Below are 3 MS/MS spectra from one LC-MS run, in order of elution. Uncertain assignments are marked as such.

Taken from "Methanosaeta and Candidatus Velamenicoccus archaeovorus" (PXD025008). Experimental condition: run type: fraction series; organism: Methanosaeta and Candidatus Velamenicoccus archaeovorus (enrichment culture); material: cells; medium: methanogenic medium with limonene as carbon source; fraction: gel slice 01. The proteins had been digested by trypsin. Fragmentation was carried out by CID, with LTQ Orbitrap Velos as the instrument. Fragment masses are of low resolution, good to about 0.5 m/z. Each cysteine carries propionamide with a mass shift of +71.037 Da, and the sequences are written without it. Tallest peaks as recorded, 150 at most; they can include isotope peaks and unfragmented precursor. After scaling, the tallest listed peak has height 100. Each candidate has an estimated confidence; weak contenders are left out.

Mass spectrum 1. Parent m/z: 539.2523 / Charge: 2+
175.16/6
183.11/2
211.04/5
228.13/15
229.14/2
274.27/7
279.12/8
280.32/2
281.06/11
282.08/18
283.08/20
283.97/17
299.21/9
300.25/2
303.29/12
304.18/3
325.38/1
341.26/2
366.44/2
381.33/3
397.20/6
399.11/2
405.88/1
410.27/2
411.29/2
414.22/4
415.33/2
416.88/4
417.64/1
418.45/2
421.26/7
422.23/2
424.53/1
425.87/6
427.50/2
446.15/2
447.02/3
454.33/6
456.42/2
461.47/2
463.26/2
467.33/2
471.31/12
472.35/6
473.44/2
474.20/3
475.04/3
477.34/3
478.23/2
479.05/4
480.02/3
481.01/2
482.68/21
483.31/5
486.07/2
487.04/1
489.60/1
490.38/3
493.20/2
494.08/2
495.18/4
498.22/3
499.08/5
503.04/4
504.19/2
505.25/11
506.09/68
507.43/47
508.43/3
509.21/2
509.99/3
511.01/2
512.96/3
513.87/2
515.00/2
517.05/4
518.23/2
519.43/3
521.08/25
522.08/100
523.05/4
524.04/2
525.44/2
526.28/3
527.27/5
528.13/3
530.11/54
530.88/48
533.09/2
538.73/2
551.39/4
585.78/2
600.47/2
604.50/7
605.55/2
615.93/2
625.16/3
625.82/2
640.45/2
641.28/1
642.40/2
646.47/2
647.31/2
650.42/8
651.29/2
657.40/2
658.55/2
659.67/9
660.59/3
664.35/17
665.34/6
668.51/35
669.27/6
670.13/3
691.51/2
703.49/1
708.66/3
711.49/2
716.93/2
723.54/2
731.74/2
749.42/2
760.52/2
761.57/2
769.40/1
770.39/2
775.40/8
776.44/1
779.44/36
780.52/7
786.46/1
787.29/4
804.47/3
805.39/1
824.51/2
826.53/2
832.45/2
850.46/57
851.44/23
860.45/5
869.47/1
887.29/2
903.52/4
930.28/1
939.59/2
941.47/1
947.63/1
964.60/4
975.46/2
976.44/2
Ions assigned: no assignments
Peptide call: no peptide assigned
Precursor neutral mass: 1076.490 Da

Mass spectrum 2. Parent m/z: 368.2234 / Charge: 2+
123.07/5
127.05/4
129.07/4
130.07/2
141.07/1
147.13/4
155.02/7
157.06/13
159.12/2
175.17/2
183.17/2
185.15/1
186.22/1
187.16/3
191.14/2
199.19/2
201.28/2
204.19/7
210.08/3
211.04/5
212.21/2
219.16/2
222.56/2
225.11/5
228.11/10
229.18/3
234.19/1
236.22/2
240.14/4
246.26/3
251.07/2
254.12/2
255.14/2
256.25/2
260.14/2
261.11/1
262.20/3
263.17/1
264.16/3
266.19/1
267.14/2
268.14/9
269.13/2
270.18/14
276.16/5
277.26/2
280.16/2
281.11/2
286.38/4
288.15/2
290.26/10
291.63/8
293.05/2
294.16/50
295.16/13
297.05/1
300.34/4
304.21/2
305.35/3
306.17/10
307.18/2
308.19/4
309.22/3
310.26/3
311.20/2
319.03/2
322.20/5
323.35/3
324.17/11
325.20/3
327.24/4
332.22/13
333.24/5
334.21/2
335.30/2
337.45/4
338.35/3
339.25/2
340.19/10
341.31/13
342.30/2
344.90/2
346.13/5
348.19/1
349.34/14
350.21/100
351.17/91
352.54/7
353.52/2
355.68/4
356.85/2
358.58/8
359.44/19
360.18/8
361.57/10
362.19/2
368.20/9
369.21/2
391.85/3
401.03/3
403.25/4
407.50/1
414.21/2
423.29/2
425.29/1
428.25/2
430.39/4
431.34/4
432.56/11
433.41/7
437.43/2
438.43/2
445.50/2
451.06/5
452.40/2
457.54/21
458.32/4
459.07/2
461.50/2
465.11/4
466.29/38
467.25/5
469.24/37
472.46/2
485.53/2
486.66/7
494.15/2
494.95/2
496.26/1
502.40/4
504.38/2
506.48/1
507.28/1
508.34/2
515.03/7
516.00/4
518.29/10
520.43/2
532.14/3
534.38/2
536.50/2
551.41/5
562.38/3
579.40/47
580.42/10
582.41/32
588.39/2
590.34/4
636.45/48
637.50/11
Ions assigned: y1 147.13, b2 157.06, y2-NH3 187.16, y2 204.19, b3 270.18, y5(2+) 290.26, a4 341.31, y3-NH3 350.21, precursor-H2O(2+) 359.44, y4 466.29, y4 isotope 467.25, y5-NH3 562.38, y5 579.40, y5 isotope 580.42, y6 636.45, y6 isotope 637.50
Peptide call: VGLVYGK
P(correct): 45%
Not ruled out: something else - 55%
Precursor neutral mass: 734.432 Da

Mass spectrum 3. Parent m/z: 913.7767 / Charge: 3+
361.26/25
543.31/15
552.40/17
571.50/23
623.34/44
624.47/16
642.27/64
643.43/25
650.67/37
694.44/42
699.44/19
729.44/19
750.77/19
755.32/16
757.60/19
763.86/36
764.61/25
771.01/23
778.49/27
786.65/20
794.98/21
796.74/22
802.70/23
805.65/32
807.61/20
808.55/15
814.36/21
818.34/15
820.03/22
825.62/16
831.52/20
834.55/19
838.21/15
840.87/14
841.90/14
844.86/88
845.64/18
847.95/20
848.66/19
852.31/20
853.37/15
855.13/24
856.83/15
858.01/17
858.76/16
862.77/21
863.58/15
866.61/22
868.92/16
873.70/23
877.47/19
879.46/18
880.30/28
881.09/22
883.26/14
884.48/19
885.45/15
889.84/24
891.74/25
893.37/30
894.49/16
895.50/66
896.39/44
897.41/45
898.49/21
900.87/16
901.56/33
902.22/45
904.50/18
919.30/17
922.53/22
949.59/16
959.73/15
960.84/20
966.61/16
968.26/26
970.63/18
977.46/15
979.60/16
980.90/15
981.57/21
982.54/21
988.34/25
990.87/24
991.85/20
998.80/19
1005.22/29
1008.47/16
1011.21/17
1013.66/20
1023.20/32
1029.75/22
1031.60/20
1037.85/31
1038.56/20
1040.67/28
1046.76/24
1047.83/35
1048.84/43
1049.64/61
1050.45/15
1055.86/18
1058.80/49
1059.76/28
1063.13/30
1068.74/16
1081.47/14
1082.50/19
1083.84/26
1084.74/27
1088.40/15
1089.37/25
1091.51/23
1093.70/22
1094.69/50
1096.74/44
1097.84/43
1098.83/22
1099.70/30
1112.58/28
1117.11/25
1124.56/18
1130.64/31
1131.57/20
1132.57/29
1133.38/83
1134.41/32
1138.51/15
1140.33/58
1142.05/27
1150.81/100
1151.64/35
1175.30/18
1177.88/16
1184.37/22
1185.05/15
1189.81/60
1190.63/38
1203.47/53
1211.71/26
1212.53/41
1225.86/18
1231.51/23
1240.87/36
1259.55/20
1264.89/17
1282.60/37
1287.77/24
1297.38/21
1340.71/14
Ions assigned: no assignments
Peptide call: unidentified
Precursor neutral mass: 2738.308 Da